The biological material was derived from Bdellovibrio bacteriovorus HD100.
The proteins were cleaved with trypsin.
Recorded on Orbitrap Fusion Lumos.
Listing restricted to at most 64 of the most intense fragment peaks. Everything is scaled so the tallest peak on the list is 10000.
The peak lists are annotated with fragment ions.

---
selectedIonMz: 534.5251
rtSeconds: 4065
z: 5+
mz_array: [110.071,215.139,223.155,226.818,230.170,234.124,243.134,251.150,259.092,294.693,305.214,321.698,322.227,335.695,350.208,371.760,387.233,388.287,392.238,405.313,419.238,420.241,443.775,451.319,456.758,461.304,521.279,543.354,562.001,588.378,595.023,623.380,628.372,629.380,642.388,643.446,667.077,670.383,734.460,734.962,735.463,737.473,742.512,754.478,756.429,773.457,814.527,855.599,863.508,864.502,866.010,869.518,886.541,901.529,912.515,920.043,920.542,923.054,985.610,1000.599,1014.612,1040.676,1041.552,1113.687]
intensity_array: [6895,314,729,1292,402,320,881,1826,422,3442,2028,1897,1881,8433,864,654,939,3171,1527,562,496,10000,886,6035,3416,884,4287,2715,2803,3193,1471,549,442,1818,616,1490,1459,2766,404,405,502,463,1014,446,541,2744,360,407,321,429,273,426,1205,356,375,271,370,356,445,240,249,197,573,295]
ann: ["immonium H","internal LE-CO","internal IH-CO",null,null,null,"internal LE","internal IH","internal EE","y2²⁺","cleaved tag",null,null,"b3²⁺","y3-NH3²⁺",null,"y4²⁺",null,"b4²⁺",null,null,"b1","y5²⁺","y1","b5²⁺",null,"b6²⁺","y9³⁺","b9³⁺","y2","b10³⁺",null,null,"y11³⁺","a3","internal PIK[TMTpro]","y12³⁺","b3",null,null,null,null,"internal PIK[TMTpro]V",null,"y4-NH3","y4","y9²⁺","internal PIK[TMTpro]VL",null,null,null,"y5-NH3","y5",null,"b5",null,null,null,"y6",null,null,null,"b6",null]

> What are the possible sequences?
[TMTpro]-DIHLEEPIK[TMTpro]VLGQHK[TMTpro]
Confidence: very high

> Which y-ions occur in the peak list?
y1, y2, y4, y5, y6, y9, y11 and y12.

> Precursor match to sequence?
With a calculated m/z of 534.5251, the error comes to -0.1 ppm.

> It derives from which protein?
Large ribosomal subunit protein bL9 (rplI, Q6MRP1), residues 113 to 127.